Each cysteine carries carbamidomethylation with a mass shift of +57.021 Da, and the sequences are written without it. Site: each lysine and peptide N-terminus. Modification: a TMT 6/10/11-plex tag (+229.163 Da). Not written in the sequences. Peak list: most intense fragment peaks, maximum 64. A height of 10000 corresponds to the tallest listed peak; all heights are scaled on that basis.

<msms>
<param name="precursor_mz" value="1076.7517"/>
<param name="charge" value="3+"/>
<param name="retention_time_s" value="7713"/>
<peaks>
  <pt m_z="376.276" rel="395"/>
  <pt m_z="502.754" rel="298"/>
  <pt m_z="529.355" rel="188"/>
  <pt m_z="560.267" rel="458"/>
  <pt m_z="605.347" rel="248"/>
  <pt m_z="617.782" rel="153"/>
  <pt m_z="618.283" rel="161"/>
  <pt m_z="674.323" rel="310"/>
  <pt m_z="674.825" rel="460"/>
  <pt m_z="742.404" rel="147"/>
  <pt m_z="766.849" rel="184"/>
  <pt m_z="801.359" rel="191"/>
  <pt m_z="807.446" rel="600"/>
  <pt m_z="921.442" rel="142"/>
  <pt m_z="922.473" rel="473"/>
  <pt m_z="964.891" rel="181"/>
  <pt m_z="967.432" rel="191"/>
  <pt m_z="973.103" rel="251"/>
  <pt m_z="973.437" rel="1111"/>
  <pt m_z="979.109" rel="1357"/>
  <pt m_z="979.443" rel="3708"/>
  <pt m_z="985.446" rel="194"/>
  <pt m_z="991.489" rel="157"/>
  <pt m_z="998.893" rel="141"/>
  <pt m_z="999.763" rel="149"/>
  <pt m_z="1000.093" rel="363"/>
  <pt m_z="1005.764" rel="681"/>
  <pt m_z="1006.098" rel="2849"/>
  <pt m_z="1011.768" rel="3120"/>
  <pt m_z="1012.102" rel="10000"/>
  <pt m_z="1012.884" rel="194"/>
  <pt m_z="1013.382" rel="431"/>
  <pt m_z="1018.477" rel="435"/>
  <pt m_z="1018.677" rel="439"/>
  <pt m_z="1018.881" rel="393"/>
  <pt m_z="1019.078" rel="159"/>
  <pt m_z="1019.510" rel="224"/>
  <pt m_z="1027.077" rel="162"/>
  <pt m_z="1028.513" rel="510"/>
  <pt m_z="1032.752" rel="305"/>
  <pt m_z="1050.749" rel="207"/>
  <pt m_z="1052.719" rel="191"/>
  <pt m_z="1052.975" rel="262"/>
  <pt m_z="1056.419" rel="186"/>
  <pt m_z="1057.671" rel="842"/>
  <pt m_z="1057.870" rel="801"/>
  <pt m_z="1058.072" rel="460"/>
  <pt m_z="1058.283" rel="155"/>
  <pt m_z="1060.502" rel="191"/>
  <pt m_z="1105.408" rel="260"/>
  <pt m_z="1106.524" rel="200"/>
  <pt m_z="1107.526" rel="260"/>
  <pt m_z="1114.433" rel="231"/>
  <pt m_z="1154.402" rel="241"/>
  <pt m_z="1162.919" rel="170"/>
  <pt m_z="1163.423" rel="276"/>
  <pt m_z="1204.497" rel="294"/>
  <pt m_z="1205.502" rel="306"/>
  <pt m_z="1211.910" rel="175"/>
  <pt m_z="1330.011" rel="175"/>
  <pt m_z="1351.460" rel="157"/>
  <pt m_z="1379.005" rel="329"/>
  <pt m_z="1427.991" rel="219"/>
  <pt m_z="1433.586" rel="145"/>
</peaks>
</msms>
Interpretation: ISVYDDS(+79.97)DNNS(+79.97)S(+79.97)DLDDFDHNDK, highly likely
PTMs: phosphorylation on S7, phosphorylation on S11 and phosphorylation on S12; Elemental formula: C119[13C]8H191N30[15N]2O60P3; Calculated mass: 3227.2300 Da; Backbone bonds with an ion: 11 of 21; Protein: Gamma-tubulin complex component, putative (PF3D7_0933500, Q8I2I3); Residues whose order the peaks leave open: I1-V3, Y4-D5, S7-D8, N9-D13, F17-D18, N20-D21
Annotation:
376.28 → y1 +K
605.35 → y3 +ND
742.40 → y4 +H
502.75 → y6^2 +FD
560.27 → y7^2 +D
617.78 → y8^2 +D
674.32 → y9^2 +L
1012.88 → y14^2
529.36 → b3 +ISV
807.45 → b5 +YD
922.47 → b6 +D
1204.50 → b8 +S(+79.97)D
991.49 → b7-H3PO4
1106.52 → b8-H3PO4
618.28 → y8^2 M+1
674.83 → y9^2 M+1
1013.38 → y14^2 M+1
1107.53 → b8-H3PO4 M+1
1205.50 → b8 M+1

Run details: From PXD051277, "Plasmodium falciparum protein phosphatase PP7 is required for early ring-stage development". The sample under study is from Plasmodium falciparum 3D7. Conditions of this sample: strain: 3D7 DiCre PP7-HA:loxP; material: schizonts (saponin-lysed parasite pellet); medium: RPMI 1640 with Albumax II in human erythrocytes; extract: SMOAC phosphopeptide enrichment, basic reversed-phase fractionation; tmt channels: vehicle (DMSO) vs rapamycin-induced PP7 disruption, 5 each; fraction: fraction 4. The digest was prepared with trypsin. Mass spectrometer Orbitrap Eclipse, fragmentation CID.